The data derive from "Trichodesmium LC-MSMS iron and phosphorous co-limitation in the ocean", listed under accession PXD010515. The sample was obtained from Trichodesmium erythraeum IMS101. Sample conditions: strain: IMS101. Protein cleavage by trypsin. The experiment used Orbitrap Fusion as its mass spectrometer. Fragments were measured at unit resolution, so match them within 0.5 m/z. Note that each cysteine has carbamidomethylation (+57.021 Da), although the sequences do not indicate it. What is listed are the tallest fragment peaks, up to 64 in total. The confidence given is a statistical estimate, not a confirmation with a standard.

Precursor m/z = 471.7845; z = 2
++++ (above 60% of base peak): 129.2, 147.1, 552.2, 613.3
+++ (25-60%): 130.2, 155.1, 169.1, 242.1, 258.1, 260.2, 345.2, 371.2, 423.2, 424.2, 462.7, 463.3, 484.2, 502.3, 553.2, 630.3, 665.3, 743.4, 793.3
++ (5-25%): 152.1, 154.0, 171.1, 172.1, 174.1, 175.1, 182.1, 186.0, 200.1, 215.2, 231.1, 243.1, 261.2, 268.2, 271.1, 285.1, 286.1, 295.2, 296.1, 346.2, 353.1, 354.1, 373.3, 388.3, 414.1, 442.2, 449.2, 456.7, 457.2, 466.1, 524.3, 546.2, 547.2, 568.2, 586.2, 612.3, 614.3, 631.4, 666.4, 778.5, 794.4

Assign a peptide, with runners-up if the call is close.
QALQEILK
ID confidence: confident

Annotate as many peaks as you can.
147.1 (y1), 260.2 (y2), 373.3 (y3), 502.3 (y4), 630.3 (y5), 743.4 (y6), 200.1 (b2), 129.2 (y1-H2O), 242.1 (y2-H2O), 612.3 (y5-H2O), 182.1 (b2-H2O), 295.2 (b3-H2O), 296.1 (b3-NH3), 423.2 (b4-H2O), 424.2 (b4-NH3), 552.2 (b5-H2O), 665.3 (b6-H2O), 778.5 (b7-H2O), 172.1 (a2), 285.1 (a3), 462.7 (prec-H2O²⁺)

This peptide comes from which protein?
Exodeoxyribonuclease III (Tery_3564, Q10YM6), residues 181 to 188.

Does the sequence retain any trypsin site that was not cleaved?
None.

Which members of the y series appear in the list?
y1, y2, y3, y4, y5 and y6.